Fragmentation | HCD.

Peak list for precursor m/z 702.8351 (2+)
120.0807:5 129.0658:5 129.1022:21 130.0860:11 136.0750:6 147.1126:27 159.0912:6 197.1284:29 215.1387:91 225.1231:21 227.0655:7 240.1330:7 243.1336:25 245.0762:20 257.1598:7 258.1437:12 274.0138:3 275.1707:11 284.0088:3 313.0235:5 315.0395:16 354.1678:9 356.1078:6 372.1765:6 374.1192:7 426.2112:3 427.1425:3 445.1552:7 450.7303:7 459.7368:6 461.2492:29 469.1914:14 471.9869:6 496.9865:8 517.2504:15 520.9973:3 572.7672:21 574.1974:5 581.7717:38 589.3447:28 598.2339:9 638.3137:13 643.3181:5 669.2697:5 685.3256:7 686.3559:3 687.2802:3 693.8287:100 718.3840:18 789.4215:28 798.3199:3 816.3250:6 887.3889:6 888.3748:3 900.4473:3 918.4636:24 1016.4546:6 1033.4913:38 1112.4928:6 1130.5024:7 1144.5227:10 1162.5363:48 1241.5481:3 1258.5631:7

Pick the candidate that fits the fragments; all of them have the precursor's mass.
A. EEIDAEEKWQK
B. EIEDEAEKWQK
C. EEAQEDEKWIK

It's B: EIEDEAEKWQK.

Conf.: 99%
Annotation: 129.10 -> y1-H2O+, 130.09 -> y1-NH3+, 147.11 -> y1+, 159.09 -> immonium W, 215.14 -> a2+, 225.12 -> b2-H2O+, 227.07 -> internal-ED-H2O, 243.13 -> b2+, 245.08 -> internal-ED, 257.16 -> y2-H2O+, 258.14 -> y2-NH3+, 275.17 -> y2+, 354.17 -> b3-H2O+, 356.11 -> internal-EDE-H2O, 372.18 -> b3+, 374.12 -> internal-EDE, 445.16 -> internal-EDEA, 450.73 -> y7-H2O++, 459.74 -> y7++, 461.25 -> y3+, 469.19 -> b4-H2O+, 517.25 -> y8++, 572.77 -> y9-H2O++, 581.77 -> y9++, 589.34 -> y4+, 598.23 -> b5-H2O+, 638.31 -> y10++, 669.27 -> b6-H2O+, 687.28 -> b6+, 693.83 -> prec-H2O++, 718.38 -> y5+, 789.42 -> y6+, 798.32 -> b7-H2O+, 816.33 -> b7+, 918.46 -> y7+, 1033.49 -> y8+, 1112.49 -> b9-H2O+, 1130.50 -> b9+, 1144.52 -> y9-H2O+, 1162.54 -> y9+, 1258.56 -> b10+